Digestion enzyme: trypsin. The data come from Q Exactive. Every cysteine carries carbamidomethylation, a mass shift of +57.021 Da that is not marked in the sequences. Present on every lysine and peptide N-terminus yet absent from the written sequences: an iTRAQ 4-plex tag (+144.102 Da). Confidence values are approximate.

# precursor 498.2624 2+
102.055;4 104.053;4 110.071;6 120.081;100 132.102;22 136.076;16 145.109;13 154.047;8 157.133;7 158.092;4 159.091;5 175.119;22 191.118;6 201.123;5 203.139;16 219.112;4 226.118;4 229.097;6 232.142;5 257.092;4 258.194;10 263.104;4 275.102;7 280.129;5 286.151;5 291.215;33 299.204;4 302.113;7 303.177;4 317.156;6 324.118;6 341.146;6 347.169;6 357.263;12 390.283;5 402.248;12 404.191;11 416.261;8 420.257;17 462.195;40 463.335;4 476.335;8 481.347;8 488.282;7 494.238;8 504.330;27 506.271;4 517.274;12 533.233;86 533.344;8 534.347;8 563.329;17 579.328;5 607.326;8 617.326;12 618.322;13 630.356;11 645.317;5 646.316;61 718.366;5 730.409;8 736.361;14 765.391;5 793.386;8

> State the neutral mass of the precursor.
It is 994.510 Da, since (m/z − 1.00728) × 2 gives that value.

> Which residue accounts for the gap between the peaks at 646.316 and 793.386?
Gap of 147.070 observed, consistent with residue mass 147.068 for phenylalanine (F).

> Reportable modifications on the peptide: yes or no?
Modifications to report: none.

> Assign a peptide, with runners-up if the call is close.
SDDALFAL 99%

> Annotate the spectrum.
y1 +L (132.10), y2 +A (203.14), b1 +S (232.14), b2 +D (347.17), b3 +D (462.20), b4 +A (533.23), b5 +L (646.32), b6 +F (793.39), a5 (618.32), a6 (765.39), int FA-CO (191.12), int FA (219.11), immonium F (120.08), cleaved tag (145.11)

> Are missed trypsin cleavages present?
There are none.

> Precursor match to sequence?
Computed m/z 498.2619, giving +0.9 ppm error.